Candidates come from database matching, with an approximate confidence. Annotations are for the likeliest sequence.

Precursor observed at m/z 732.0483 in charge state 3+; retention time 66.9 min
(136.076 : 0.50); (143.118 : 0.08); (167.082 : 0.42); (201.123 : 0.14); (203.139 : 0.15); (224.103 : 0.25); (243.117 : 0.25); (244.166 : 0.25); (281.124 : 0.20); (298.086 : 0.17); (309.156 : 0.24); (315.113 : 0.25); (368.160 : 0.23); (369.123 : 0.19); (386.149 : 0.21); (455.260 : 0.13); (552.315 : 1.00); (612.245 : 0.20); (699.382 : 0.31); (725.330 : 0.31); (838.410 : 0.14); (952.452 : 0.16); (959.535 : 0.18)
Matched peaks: 244.17 y2, 455.26 y4, 552.32 y5, 699.38 y6, 959.54 y8, 315.11 b2, 386.15 b3, 612.25 b5, 725.33 b6, 838.41 b7, 952.45 b9, 309.16 int(PPN)
Proposed sequence: (+57.02)-C(+57.02)PAPELLGGPSVFIFPPNPK (fair, 70%) / other (speculative, 30%)
Neutral mass: 2193.123 Da

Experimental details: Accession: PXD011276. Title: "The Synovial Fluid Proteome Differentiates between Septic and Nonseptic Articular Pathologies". Organism: Equus caballus. Sample details: material: synovial fluid; health: osteochondrosis; extract: ProteoMiner low-abundance protein enrichment, on-bead tryptic digest. The digesting enzyme was trypsin. Recorded on Q Exactive.